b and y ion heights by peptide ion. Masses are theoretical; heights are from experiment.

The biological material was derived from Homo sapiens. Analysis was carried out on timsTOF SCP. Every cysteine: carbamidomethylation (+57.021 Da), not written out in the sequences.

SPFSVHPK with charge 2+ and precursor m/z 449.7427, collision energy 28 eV
244.166 62 y2
332.160 31 b3
381.224 27 y3
419.193 36 b4
480.293 83 y4
567.325 100 y5
655.320 38 b6
714.393 32 y6
811.446 47 y7

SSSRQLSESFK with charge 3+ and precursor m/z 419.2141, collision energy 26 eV
273.635 18 b5^2
294.181 24 y2
330.177 15 b6^2
373.693 14 b7^2
381.213 34 y3
418.204 12 b4
419.719 3 y7^2
438.215 12 b8^2
497.769 24 y8^2
510.256 25 y4
541.285 100 y9^2
546.263 46 b5
555.265 11 b10^2
584.801 96 y10^2
597.288 53 y5
659.347 45 b6
710.372 15 y6
746.379 11 b7
838.430 6 y7
875.422 9 b8
962.454 11 b9
994.532 12 y8

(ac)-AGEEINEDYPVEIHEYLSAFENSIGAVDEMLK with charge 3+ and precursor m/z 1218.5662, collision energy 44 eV
429.162 100 b4
542.246 39 b5
734.375 63 y6
805.412 34 y7
862.432 51 y16^2
862.434 46 y8
1063.422 66 b9
1176.593 37 y11
1198.078 94 y21^2

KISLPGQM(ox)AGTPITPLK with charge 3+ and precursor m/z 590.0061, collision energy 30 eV
458.297 73 y4
668.434 69 y6
724.435 64 b7
826.503 100 y8
871.471 47 b8
1100.577 36 b11

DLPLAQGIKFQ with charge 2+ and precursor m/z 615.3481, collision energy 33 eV
294.145 35 y2
326.171 57 b3
422.240 54 y3
439.255 78 b4
510.292 28 b5
535.324 60 y4
592.345 92 y5
638.351 29 b6
695.372 54 b7
720.404 30 y6
791.441 100 y7
904.525 44 y8
1001.578 51 y9
1083.620 39 b10

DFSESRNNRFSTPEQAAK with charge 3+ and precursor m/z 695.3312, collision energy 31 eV
218.150 54 y2
263.103 51 b2
289.187 58 y3
350.135 42 b3
417.246 63 y4
627.286 100 b10^2
643.341 47 y6
670.803 76 b11^2
721.326 51 b12^2
722.310 81 b6
834.374 78 b14^2
898.403 41 b15^2
933.922 49 b16^2
969.440 62 b17^2
978.489 60 y9
1106.497 33 b9

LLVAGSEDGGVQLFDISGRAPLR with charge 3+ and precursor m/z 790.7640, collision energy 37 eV
227.175 48 b2
326.244 53 b3
397.281 54 b4
454.302 70 b5
686.888 69 y12^2
793.444 51 y15^2
842.425 86 b9
850.958 73 y16^2
869.532 55 y8
915.479 55 y17^2
958.995 75 y18^2
987.506 49 y19^2
1023.024 44 y20^2
1072.558 100 y21^2

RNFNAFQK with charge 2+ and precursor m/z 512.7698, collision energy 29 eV
271.151 98 b2
275.171 93 y2
418.220 71 b3
422.240 67 y3
532.263 54 b4
603.300 100 b5
750.368 78 b6
754.388 59 y6
868.431 86 y7
878.427 68 b7

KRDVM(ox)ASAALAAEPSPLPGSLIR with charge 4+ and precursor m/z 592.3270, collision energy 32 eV
285.203 34 b2
288.203 40 y2
321.700 76 y6^2
402.705 67 b7^2
426.769 59 y8^2
438.224 63 b8^2
473.742 51 b9^2
488.319 31 y4
518.811 41 y10^2
530.284 79 b10^2
545.341 55 y5
565.803 65 b11^2
601.322 100 b12^2
642.393 84 y6
646.334 29 b5
665.843 71 b13^2
717.371 31 b6
755.477 64 y7
757.885 72 b15^2
804.403 20 b7
806.412 34 b16^2
852.530 46 y8
875.440 26 b8
939.562 52 y9
946.477 33 b9
1036.615 12 y10
1059.562 48 b10